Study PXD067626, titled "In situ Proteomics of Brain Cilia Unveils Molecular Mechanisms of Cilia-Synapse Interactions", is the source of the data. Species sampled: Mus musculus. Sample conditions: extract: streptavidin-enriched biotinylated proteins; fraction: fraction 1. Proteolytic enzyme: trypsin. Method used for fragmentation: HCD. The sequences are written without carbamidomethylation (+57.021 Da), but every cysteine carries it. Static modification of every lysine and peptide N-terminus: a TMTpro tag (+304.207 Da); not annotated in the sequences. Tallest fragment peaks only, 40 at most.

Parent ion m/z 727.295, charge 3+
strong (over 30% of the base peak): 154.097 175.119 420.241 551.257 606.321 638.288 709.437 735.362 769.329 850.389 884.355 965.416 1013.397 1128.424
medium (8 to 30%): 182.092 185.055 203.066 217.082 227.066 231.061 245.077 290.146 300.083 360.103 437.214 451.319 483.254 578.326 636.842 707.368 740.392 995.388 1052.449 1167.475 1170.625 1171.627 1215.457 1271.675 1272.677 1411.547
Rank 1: DWEDDSDEDMSNFDR
Reliability: high
Monoisotopic mass: 2178.8609 Da | Share of listed intensity explained: 82% | Bonds covered: 14 of 14 | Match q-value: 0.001 | Species: Mus musculus | Observed mass: 2178.863 Da
Fragment ions:
y5: 638.288
y7: 884.355
b3: 735.362
y6: 769.329
b1: 420.241
y1: 175.119
b2: 606.321
b5: 965.416
b4: 850.389
y8: 1013.397
y9: 1128.424
y4: 551.257
internal ED: 245.077
b9: 1411.547
b7: 1167.475
internal DS-18: 185.055
y8-18: 995.388
b6: 1052.449
y10: 1215.457
internal DD: 231.061
internal DS: 203.066
y3: 437.214
y2: 290.146
internal ED-28: 217.082
internal EDD: 360.103
internal ED-18: 227.066
a3: 707.368
a2: 578.326